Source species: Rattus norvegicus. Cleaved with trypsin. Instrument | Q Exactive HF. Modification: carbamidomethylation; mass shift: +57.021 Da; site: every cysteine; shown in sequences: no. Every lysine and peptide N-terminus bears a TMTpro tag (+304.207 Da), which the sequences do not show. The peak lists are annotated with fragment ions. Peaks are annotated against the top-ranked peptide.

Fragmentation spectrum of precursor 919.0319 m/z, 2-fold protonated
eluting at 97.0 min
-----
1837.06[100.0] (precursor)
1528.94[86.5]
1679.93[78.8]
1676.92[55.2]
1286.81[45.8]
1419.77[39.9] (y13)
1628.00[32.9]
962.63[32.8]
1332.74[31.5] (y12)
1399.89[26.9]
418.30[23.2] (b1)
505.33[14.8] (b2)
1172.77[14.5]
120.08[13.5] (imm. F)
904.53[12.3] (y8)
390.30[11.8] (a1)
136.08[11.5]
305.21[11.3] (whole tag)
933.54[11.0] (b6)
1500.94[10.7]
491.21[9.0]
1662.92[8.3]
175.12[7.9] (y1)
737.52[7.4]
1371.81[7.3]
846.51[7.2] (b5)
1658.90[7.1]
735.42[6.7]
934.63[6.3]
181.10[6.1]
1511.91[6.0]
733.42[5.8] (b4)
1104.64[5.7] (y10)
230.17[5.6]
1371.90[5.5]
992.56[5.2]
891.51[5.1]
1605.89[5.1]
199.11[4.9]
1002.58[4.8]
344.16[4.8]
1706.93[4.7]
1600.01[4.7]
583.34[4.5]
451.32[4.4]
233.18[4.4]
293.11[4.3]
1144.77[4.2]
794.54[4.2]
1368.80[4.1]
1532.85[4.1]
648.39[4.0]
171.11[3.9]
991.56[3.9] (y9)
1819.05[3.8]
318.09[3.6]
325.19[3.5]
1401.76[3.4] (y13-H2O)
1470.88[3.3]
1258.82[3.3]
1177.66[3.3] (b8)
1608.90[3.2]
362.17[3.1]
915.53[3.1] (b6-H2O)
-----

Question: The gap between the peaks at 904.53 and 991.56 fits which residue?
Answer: Spacing 87.03 -> serine (S), residue mass 87.03.

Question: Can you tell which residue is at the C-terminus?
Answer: R, that is, arginine.

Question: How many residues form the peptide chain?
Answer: 14 amino acid residues.

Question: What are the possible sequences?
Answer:
* ISPMLSPFISSVVR: 99%

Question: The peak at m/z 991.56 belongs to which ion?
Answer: You are looking at y9 at m/z 991.56, which corresponds to the last 9 residues (SPFISSVVR), charge 1+.

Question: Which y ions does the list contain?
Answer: y1, y8, y9, y10, y12 and y13.

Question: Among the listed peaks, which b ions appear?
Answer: b1, b2, b4, b5, b6 and b8.